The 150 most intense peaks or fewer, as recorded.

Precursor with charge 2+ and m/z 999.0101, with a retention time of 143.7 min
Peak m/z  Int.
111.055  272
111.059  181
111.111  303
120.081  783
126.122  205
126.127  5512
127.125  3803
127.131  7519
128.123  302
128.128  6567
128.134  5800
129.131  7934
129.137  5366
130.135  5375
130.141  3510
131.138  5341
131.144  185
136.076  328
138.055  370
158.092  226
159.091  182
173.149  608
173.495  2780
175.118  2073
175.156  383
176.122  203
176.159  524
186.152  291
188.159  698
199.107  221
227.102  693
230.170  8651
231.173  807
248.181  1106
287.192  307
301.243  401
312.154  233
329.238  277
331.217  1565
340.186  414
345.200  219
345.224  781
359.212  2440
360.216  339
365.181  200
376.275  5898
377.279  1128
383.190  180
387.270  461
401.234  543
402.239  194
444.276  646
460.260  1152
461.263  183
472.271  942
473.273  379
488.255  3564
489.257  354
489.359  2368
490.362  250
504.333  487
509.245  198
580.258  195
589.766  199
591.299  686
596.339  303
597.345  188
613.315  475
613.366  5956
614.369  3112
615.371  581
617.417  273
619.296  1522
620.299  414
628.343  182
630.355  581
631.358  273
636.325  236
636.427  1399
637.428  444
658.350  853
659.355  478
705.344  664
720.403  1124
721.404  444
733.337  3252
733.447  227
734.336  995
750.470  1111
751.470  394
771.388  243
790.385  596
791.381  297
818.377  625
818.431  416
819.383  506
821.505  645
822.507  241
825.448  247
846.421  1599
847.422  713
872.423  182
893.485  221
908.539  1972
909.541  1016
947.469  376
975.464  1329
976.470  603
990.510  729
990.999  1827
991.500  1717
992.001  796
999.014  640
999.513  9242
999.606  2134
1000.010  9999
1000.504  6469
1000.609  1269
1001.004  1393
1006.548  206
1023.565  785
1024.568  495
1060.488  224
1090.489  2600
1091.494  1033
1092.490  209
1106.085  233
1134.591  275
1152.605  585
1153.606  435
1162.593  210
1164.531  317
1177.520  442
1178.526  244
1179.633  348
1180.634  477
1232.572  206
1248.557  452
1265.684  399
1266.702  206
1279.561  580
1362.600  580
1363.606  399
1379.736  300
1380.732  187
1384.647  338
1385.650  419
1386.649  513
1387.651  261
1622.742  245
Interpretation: [TMT6plex]-GNAWC[Carbamidomethyl]PGSLPDPEIVR (confidence 0.99)
Elemental formula: C85[13C]4H138N23[15N]O26S | Calculated mass: 1996.0039 Da | Intensity explained: 47% | Measured neutral mass: 1996.006 Da | Stretches of unproven order: P6-L9, P10-D11, P12-E13, I14-V15
Peak identities:
  126.122 tag reporter
  126.127 tag reporter
  127.125 tag reporter
  127.131 tag reporter
  128.123 tag reporter
  128.128 tag reporter
  128.134 tag reporter
  129.131 tag reporter
  129.137 tag reporter
  130.135 tag reporter
  130.141 tag reporter
  131.138 tag reporter
  131.144 tag reporter
  158.092 y1-NH3
  159.091 immonium W
  175.118 y1
  176.122 y1 isotope
  230.170 whole tag
  231.173 whole tag isotope
  287.192 b1
  387.270 y3
  401.234 b2
  402.239 b2 isotope
  444.276 a3
  472.271 b3
  473.273 b3 isotope
  596.339 y5-NH3
  597.345 y5-NH3 isotope
  613.366 y5
  614.369 y5 isotope
  615.371 y5 2nd isotope
  630.355 a4
  631.358 a4 isotope
  658.350 b4
  659.355 b4 isotope
  790.385 y14-NH3^2
  818.377 b5
  819.383 b5 isotope
  825.448 y7
  999.014 precursor^2
  1179.633 y11
  1180.634 y11 isotope
  1384.647 b11
  1385.650 b11 isotope
  1386.649 b11 2nd isotope
  1387.651 b11 3rd isotope
Apparently also in the isolation window: [TMT6plex]-EEMNLEDSANFIK[TMT6plex] [z=2] - y1 376.275, b2 488.255, y2 489.359, b3 619.296, y3 636.427, b4 733.337, y4 750.470, y5 821.505, b5 846.421, y6 908.539, b6 975.464, y7 1023.565, b7 1090.489, y8 1152.605, b8 1177.520, b9 1248.557, y9 1265.684, b10 1362.600, y10 1379.736

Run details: Taxonomy: Sus scrofa domesticus. The study asks how low cumulative doses of doxorubicin affect the myocardium of pigs with pre-existing left ventricular pressure overload from aortic banding. Sixteen pigs were split into control, doxorubicin, banding and banding plus doxorubicin groups, and the heart tissue was analysed by TMT10plex quantitative proteomics, with groups mixed within each multiplex run. Experimental condition: strain: Large White; material: myocardial tissue. The peptides come from proteins digested with trypsin. For these measurements the instrument was Orbitrap Fusion and fragmentation was done by HCD.